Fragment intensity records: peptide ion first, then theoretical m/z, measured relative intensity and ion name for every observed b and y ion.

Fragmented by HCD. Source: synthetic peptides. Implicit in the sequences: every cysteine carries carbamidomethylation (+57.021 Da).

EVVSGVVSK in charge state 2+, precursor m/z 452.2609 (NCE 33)
- 147.113 0.076 [y1]
- 229.118 0.192 [b2]
- 234.145 0.377 [y2]
- 288.671 0.011 [y6^2]
- 328.187 0.011 [b3]
- 333.213 0.282 [y3]
- 338.205 0.016 [y7^2]
- 432.282 0.047 [y4]
- 472.240 0.005 [b5]
- 489.303 0.289 [y5]
- 576.335 1.000 [y6]
- 675.404 0.524 [y7]
- 774.472 0.014 [y8]

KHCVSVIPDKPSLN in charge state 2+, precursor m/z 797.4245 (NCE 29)
- 133.061 0.229 [y1]
- 266.161 0.231 [b2]
- 430.230 0.569 [y4]
- 525.260 0.206 [b4]
- 711.361 0.232 [b6]
- 731.398 0.203 [b13^2]
- 733.377 0.565 [y13^2]
- 770.404 0.902 [y7]
- 824.445 1.000 [b7]
- 883.488 0.310 [y8]
- 1036.524 0.223 [b9]
- 1069.589 0.182 [y10]
- 1164.619 0.169 [b10]
- 1328.688 0.209 [y12]

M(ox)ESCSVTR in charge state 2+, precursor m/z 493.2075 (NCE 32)
- 175.119 0.371 [y1]
- 276.167 0.359 [y2]
- 277.085 0.166 [b2]
- 375.235 0.113 [y3]
- 462.267 0.487 [y4]
- 622.298 0.448 [y5]
- 709.330 1.000 [y6]
- 838.372 0.213 [y7]

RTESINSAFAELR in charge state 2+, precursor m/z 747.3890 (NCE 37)
- 175.119 0.663 [y1]
- 258.156 0.036 [b2]
- 288.203 1.000 [y2]
- 387.199 0.128 [b3]
- 394.698 0.061 [b7^2]
- 417.246 0.032 [y3]
- 430.217 0.051 [b8^2]
- 488.283 0.050 [y4]
- 503.751 0.046 [b9^2]
- 587.315 0.070 [b5]
- 635.351 0.081 [y5]
- 701.358 0.060 [b6]
- 706.388 0.050 [y6]
- 788.390 0.079 [b7]
- 793.420 0.083 [y7]
- 859.427 0.293 [b8]
- 907.463 0.167 [y8]
- 1006.495 0.147 [b9]
- 1020.547 0.069 [y9]
- 1077.532 0.140 [b10]
- 1107.579 0.259 [y10]
- 1206.575 0.582 [b11]
- 1236.622 0.121 [y11]
- 1319.659 0.151 [b12]
- 1337.670 0.243 [y12]

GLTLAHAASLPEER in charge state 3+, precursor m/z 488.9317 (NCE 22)
- 171.113 0.152 [b2]
- 175.119 0.040 [y1]
- 265.632 0.322 [y4^2]
- 272.160 0.058 [b3]
- 304.162 0.040 [y2]
- 322.174 0.025 [y5^2]
- 411.727 0.046 [b9^2]
- 433.204 0.027 [y3]
- 468.269 0.029 [b10^2]
- 505.257 0.070 [y9^2]
- 530.257 0.577 [y4]
- 540.775 0.100 [y10^2]
- 597.317 0.189 [y11^2]
- 643.341 0.031 [y5]
- 647.841 1.000 [y12^2]
- 730.373 0.072 [y6]
- 801.410 0.029 [y7]
- 822.447 0.115 [b9]
- 872.447 0.029 [y8]
- 935.531 0.030 [b10]

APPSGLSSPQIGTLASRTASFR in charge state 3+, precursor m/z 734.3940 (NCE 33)
- 169.097 0.334 [b2]
- 175.119 0.153 [y1]
- 583.817 0.101 [y11^2]
- 640.359 0.043 [y12^2]
- 752.915 0.646 [y14^2]
- 796.431 0.419 [y15^2]
- 839.947 1.000 [y16^2]
- 896.489 0.202 [y17^2]
- 896.981 0.131 [b19^2]
- 925.000 0.553 [y18^2]
- 968.516 0.788 [y19^2]
- 1008.559 0.092 [y9]
- 1017.042 0.871 [y20^2]

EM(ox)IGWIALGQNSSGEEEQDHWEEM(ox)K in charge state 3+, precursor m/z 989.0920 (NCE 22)
- 277.085 0.135 [b2]
- 390.169 0.028 [b3]
- 633.270 0.044 [b5]
- 746.354 0.078 [b6]
- 817.391 0.037 [b7]
- 925.860 0.036 [y15^2]
- 1018.400 0.602 [y17^2]
- 1074.942 0.375 [y18^2]
- 1110.461 1.000 [y19^2]
- 1167.003 0.585 [y20^2]
- 1260.043 0.159 [y21^2]
- 1288.553 0.323 [y22^2]
- 1345.095 0.192 [y23^2]

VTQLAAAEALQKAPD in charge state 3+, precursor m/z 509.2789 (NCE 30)
- 134.045 0.452 [y1]
- 201.123 0.226 [b2]
- 231.098 1.000 [y2]
- 302.135 0.174 [y3]
- 329.182 0.164 [b3]
- 336.190 0.097 [y6^2]
- 430.230 0.251 [y4]
- 442.266 0.158 [b4]
- 513.303 0.208 [b5]
- 558.288 0.362 [y5]
- 584.340 0.233 [b6]
- 655.377 0.191 [b7]
- 671.372 0.177 [y6]
- 742.409 0.096 [y7]
- 784.420 0.236 [b8]
- 855.457 0.158 [b9]